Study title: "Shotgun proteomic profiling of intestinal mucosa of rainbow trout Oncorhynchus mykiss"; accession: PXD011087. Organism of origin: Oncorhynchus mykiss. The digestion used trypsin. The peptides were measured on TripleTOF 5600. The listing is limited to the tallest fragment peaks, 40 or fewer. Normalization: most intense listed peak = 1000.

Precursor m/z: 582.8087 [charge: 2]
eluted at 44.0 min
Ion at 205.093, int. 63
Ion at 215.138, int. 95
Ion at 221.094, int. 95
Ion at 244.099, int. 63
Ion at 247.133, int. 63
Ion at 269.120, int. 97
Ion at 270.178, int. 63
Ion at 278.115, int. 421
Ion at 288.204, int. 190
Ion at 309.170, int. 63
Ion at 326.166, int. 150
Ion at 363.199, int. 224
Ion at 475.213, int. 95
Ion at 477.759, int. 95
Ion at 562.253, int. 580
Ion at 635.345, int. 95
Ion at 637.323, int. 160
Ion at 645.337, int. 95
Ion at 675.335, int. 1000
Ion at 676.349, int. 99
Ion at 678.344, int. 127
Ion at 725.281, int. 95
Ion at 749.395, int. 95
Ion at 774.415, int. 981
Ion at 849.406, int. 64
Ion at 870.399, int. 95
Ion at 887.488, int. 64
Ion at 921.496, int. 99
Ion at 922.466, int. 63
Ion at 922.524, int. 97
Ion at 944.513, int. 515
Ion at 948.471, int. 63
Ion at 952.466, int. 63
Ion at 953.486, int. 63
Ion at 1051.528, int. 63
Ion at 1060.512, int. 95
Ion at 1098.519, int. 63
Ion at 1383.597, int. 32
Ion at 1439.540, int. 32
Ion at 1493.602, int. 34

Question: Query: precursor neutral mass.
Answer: 1163.603 Da, the result of (m/z minus 1.00728) times 2.

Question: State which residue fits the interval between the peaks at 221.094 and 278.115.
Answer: The match is glycine (G): gap 57.021, residue mass 57.021.

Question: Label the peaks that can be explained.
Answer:
- 221.094: b2
- 270.178: internal-GLV
- 278.115: b3
- 562.253: y5
- 675.335: y6
- 774.415: y7
- 887.488: y8
- 944.513: y9

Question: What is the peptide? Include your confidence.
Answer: GYGLVISNGER
Match confidence: 0.90

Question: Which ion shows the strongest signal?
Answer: m/z 675.335 corresponds to y6, i.e. the last 6 residues (ISNGER), charge 1+.

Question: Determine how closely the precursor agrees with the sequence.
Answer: The calculated m/z equals 582.8040; accordingly, the error equals +8.0 ppm.